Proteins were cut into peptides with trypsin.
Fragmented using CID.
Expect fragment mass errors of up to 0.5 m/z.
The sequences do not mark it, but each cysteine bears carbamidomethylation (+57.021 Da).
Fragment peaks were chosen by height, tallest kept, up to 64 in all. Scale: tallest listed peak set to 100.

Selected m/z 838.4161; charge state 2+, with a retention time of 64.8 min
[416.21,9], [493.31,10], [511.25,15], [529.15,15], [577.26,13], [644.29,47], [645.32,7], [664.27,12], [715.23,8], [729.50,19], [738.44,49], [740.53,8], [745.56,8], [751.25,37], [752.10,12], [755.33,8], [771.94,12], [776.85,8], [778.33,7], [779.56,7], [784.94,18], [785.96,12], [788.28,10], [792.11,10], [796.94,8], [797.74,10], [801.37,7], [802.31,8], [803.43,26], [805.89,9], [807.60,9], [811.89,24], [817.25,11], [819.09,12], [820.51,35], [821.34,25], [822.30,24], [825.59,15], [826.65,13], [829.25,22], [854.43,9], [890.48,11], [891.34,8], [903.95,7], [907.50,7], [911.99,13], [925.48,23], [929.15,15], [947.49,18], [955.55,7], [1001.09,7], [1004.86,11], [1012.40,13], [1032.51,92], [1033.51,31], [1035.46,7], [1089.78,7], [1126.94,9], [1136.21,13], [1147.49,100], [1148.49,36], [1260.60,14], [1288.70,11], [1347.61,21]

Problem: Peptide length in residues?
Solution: The peptide has 15 residues.

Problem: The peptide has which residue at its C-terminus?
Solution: Arginine, written R.

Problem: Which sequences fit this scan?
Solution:
1) SIQSLDPLASSSWER [99%]

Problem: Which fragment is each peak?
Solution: 577.26 y4 | 664.27 y5 | 751.25 y6 | 822.30 y7 | 1032.51 y9 | 1147.49 y10 | 1260.60 y11 | 1347.61 y12 | 738.44 y13(2+) | 416.21 b4 | 529.15 b5 | 644.29 b6 | 854.43 b8 | 925.48 b9 | 1012.40 b10 | 511.25 b5-H2O | 907.50 b9-H2O | 829.25 precursor-H2O(2+) | 645.32 b6 13C | 752.10 y6 13C | 1033.51 y9 13C | 1148.49 y10 13C

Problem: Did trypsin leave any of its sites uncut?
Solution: None.

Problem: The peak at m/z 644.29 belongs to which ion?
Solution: The peak at m/z 644.29 is assigned to b6, which represents the first 6 residues (SIQSLD), charge 1+.

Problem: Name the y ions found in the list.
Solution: y4, y5, y6, y7, y9, y10, y11, y12 and y13.